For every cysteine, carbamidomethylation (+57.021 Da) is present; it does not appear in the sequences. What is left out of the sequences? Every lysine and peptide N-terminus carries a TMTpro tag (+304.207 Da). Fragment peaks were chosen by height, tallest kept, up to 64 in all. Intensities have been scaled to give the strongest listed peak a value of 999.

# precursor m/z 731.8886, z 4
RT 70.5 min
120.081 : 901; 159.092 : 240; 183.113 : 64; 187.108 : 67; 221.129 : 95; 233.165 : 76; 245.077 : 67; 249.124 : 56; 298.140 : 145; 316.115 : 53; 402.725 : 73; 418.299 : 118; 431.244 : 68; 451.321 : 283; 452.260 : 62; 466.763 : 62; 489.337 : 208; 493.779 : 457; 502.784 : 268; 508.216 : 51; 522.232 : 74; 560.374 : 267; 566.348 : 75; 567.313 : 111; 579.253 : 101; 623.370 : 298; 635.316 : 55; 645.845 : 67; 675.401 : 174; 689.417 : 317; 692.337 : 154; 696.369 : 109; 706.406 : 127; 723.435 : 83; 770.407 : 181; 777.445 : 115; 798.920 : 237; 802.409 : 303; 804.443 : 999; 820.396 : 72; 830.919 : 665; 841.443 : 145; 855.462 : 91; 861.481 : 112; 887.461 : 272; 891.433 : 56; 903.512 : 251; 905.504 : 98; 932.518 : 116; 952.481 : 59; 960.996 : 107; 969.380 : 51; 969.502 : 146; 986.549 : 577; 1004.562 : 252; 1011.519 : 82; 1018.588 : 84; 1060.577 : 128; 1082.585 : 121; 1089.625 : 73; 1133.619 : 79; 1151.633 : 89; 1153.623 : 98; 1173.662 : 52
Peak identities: 451.321 y1, 566.348 y2, 623.370 y3, 770.407 y4, 841.443 y5, 969.502 y6, 1082.585 y7, 1153.623 y8, 645.845 y9++, 696.369 y10++, 802.409 y12++, 830.919 y13++, 887.461 y14++, 960.996 y15++, 1011.519 y16++, 418.299 b1, 489.337 b2, 560.374 b3, 689.417 b4, 804.443 b5, 903.512 b6, 1004.562 b7, 1151.633 b8, 706.406 y4-CH4SO, 777.445 y5-CH4SO, 905.504 y6-CH4SO, 952.481 y6-NH3, 1018.588 y7-CH4SO, 1089.625 y8-CH4SO, 798.920 y13-CH4SO++, 855.462 y14-CH4SO++, 986.549 b7-H2O, 1133.619 b8-H2O, 221.129 TF-CO internal, 245.077 ED internal, 249.124 TF internal, 316.115 AED internal, 522.232 PDTHA internal, 635.316 PDTHAI internal, 120.081 imm. F
ID: LAAEDVTFIGPDTHAIQAM(ox)GDK 0.99
Modifications: oxidation on M19
Monoisotopic mass: 2923.5247 Da
Precursor error: +0.2 ppm
Matched intensity: 74%
Bond coverage: 20 of 21
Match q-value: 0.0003
From protein: Propionyl-CoA carboxylase alpha chain, mitochondrial (Pcca, Q91ZA3)
Protein's organism: Mus musculus
Observed mass: 2923.525 Da

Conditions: The sample material stems from Mus musculus. Experimental condition: extract: streptavidin-enriched biotinylated proteins; fraction: fraction 7. The proteins underwent trypsin digestion. Precursor fragmentation: HCD.